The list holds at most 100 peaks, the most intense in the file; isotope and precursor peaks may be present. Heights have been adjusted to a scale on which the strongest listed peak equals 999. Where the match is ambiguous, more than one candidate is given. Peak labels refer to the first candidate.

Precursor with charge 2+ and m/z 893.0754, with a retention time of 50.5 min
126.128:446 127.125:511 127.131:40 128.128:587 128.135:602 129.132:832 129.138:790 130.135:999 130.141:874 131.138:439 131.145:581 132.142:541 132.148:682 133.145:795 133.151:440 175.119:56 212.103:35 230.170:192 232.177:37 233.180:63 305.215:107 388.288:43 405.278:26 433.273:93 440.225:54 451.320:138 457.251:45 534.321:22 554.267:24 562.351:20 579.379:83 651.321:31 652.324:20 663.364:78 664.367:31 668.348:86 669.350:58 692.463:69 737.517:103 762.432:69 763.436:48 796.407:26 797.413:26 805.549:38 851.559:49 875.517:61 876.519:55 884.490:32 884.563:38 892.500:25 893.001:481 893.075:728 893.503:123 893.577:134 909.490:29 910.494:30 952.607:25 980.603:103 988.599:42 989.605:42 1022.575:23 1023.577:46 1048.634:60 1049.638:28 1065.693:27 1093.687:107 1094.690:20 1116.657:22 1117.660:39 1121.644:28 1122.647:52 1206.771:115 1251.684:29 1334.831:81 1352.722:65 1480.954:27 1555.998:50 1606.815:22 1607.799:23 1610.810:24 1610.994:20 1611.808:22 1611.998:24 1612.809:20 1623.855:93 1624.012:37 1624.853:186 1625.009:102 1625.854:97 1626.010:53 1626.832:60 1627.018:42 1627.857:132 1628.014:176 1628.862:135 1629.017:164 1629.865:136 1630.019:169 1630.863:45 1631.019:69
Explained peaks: tag reporter (130.135), tag reporter (130.141), tag reporter (129.132), tag reporter (133.145), tag reporter (129.138), precursor++ (893.075), tag reporter (132.148), tag reporter (128.135), tag reporter (128.128), tag reporter (131.145), tag reporter (132.142), tag reporter (127.125), tag reporter (126.128), tag reporter (133.151), tag reporter (131.138), y1 (451.320), precursor++ isotope (893.577), b5 (1206.771), b4 (1093.687), intact tag (305.215), b1 (737.517), b3 (980.603), y2 (579.379), b6 (1334.831), y3 (692.463), y6 (1048.634), b2 (851.559), tag reporter (127.131), y4 (805.549), precursor-NH3++ (884.563), y6 isotope (1049.638), a4 (1065.693), a3 (952.607), y2-NH3 (562.351), b4 isotope (1094.690)
Assignment: (+304.21)-K(+304.21)NELLQK(+304.21), probability 99%
PTMs: a TMTpro tag on the N-terminus, a TMTpro tag on K1 and a TMTpro tag on K7
Formula: C62[13C]21H144N14[15N]6O21
Theoretical neutral mass: 1784.1342 Da
Intensity explained: 72%
Bonds covered: 6 of 6
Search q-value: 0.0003
Precursor neutral mass: 1784.136 Da
Apparently also in the isolation window: (+304.21)-QTEVLLQPNPNAR, 2+, precursor 892.50. Ions: y1 (175.119), y4 (457.251), b2 (534.321), b3 (663.364), y6 (668.348), b4 (762.432), y7 (796.407), b5 (875.517), y8 (909.490), b6 (988.599), y9 (1022.575), b7 (1116.657), y10 (1121.644)

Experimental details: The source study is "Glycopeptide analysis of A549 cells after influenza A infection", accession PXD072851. Sample conditions: organism: Homo sapiens; influenza A virus; strain: A549; material: cells; fraction: F14. Peptides were generated by digestion with trypsin. Fragmentation | HCD.